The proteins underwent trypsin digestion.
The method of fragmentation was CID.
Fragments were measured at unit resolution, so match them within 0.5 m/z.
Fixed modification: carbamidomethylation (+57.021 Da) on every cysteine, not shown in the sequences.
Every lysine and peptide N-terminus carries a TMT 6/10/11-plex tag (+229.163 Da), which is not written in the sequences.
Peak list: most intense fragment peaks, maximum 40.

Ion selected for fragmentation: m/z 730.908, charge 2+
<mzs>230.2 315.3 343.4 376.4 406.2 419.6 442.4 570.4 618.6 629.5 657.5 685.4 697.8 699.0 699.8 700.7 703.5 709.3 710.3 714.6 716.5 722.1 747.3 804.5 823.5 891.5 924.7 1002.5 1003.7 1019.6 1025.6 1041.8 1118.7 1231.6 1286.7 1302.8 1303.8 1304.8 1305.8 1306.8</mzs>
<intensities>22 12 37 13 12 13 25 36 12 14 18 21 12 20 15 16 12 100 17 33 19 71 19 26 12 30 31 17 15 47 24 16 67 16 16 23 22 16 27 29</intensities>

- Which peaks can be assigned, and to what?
    722.1 precursor-H2O++
  1118.7 y(10)
  1019.6 y(9)
  343.4 b(1)
  570.4 b(3)
  714.6 b(5)
  924.7 b(7)
  891.5 y(8)
  804.5 y(7)
  442.4 b(2)
  1025.6 b(8)
  747.3 y(6)
  657.5 b(4)
  1002.5 y(9)-NH3
  1286.7 b(10)
  629.5 a(4)
  315.3 a(1)

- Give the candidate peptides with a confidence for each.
  LVQSGPLTTCR
Conf.: 0.99

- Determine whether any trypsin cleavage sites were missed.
  No missed cleavages.